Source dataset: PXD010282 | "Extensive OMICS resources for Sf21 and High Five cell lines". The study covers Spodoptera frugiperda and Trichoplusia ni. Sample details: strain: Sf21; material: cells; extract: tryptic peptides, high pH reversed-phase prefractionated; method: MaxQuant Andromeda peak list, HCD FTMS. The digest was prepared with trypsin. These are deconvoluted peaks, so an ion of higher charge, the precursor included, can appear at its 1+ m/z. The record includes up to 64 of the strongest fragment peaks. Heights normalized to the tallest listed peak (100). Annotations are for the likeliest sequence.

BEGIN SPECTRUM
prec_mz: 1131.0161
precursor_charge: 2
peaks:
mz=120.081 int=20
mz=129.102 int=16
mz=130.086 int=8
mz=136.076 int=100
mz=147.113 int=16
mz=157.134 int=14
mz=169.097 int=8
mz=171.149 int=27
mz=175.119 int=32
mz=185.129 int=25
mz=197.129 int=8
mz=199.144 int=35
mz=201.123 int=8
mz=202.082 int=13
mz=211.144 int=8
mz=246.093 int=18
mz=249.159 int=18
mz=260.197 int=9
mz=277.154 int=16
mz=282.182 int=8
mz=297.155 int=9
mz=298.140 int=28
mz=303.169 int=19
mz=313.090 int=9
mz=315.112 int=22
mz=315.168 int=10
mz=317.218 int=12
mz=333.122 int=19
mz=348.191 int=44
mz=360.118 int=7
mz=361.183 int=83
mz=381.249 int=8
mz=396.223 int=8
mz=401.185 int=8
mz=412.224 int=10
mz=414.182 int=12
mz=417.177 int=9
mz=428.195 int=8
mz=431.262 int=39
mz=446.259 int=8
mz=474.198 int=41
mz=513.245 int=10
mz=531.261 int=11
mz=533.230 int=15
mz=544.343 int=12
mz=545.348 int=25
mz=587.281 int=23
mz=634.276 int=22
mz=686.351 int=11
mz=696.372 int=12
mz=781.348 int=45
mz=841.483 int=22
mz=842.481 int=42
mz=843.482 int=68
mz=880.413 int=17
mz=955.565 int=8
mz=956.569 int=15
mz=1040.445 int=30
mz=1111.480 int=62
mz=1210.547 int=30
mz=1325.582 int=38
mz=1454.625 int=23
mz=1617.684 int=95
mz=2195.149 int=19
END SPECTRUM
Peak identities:
m/z 120.08: F immonium
m/z 136.08: Y immonium
m/z 171.15: a2
m/z 175.12: y1
m/z 199.14: b2
m/z 201.12: internal-SI
m/z 202.08: internal-NS
m/z 249.16: internal-IY-CO
m/z 277.15: internal-IY
m/z 297.16: internal-NSI-H2O
m/z 315.11: internal-MNS-H2O
m/z 315.17: internal-NSI
m/z 333.12: internal-MNS
m/z 348.19: internal-VFT
m/z 361.18: y3
m/z 513.25: b5-H2O
m/z 531.26: b5
m/z 533.23: y5
m/z 634.28: y6
m/z 781.35: y7
m/z 880.41: y8
m/z 1040.45: y9
m/z 1111.48: y10
m/z 1210.55: y11
m/z 1325.58: y12
m/z 1454.63: y13
m/z 1617.68: y14
First choice: VVMNSIYEDVAC[Carbamidomethyl]VFTGDGER (confidence 99%)
Modified residues: carbamidomethylation on C12 | Molecular formula: C96H149N25O34S2 | Calculated mass: 2260.0140 Da | Intensity explained: 58% | Bonds covered: 14 of 19 | Protein match: Uncharacterized protein LOC118270926 (LOC118270926, A0A9R0D6W9) | Organism: Spodoptera frugiperda | Neutral mass: 2260.018 Da